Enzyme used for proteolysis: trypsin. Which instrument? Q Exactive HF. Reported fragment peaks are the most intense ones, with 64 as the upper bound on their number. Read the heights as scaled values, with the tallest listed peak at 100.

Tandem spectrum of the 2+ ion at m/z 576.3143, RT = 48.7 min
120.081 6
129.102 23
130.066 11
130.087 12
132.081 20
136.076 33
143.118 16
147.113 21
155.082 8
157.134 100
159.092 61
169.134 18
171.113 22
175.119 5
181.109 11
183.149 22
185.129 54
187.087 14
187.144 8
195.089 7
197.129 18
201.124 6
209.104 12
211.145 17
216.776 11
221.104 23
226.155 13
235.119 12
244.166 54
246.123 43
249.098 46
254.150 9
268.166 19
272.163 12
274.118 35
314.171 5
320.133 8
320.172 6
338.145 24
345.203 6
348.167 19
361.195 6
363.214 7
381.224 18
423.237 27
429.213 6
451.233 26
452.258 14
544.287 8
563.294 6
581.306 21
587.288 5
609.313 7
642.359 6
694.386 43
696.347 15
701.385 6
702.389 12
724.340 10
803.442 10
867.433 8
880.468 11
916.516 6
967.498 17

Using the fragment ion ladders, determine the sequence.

Precursor neutral mass is 1150.614 Da (m/z 576.3143, charge state 2+).

y-ion series, C-terminus onward, starting at 19.018 (water plus a proton):
y1 147.113: +128.095 = K
y2 244.166: +97.053 = P
y3 381.224: +137.058 = H
y4 452.258: +71.034 = A
y5 581.306: +129.048 = E
y6 694.386: +113.080 = L/I
y7 880.468: +186.082 = W
y8 967.498: +87.030 = S
How far from the last y ion to MH+? 184.12 = a mass that would fit A + L/I

Stepping through the b ions from the N-terminus, beginning from a proton (1.007):
b2 185.129: +184.122 = a mass that would fit A + L/I
b3 272.163: +87.034 = S

Putting the steps together: <gap 184.122>SWLEAHPK. This is not a full sequence. Any L could be I.

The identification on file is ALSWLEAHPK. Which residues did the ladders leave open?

AL weighs 184.121, for the gap of 184.122.
Calculated mass 1150.613 Da; observed 1150.614 Da.

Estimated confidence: very strong
Explained peaks: y1-H2O at 129.10, y1-NH3 at 130.09, y1 at 147.11, a2 at 157.13, imm. W at 159.09, b2 at 185.13, y2-H2O at 226.16, y2 at 244.17, b3-H2O at 254.15, b3 at 272.16, internal LEA at 314.17, internal EAH-H2O at 320.13, internal EAH at 338.15, y3-H2O at 363.21, y3 at 381.22, internal WLE at 429.21, internal LEAH at 451.23, y4 at 452.26, y5-H2O at 563.29, y5 at 581.31, y6 at 694.39, y7 at 880.47, y8 at 967.50